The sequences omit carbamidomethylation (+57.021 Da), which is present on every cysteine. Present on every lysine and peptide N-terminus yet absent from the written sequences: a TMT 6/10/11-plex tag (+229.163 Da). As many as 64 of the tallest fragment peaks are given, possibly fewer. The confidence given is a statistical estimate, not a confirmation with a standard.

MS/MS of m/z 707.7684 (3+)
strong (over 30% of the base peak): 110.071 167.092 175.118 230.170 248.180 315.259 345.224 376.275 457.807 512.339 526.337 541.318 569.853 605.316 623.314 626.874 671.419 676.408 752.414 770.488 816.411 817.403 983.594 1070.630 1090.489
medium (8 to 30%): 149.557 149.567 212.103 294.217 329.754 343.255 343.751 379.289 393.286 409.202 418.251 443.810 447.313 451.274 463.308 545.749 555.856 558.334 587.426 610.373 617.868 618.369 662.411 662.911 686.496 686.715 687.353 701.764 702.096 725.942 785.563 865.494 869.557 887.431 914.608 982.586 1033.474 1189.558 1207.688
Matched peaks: 110.071 H immonium, 175.118 y1+, 230.170 whole tag, 294.217 b1++, 343.751 b2++, 393.286 b3++, 457.807 b4++, 526.337 b5++, 558.334 y5+, 569.853 b6++, 587.426 b1+, 617.868 b7-H2O++, 618.369 b7-H2O++ isotope, 626.874 b7++, 671.419 y6+, 676.408 b8++, 686.496 b2+, 701.764 precursor-H2O+++, 702.096 precursor-NH3+++, 725.942 b9++, 770.488 y7+, 785.563 b3+, 869.557 y8+, 914.608 b4+, 983.594 y9+, 1070.630 y10+, 1207.688 y11+
Best hit: KVVEHSNVVINLVGR
Confidence: almost certain, 99%
Mods: only the fixed ones; Formula: C89[13C]8H167N25[15N]2O25; Share of listed intensity explained: 45%; Backbone bonds with an ion: 11 of 14; Observed mass: 2120.283 Da; Order taken from the database: N11-G14

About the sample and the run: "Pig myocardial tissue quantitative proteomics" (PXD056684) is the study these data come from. Biological source: Sus scrofa domesticus. Experimental condition: strain: Large White; material: myocardial tissue. Proteins were subjected to digestion with trypsin. The instrument in this experiment was Orbitrap Fusion; ions were fragmented by HCD.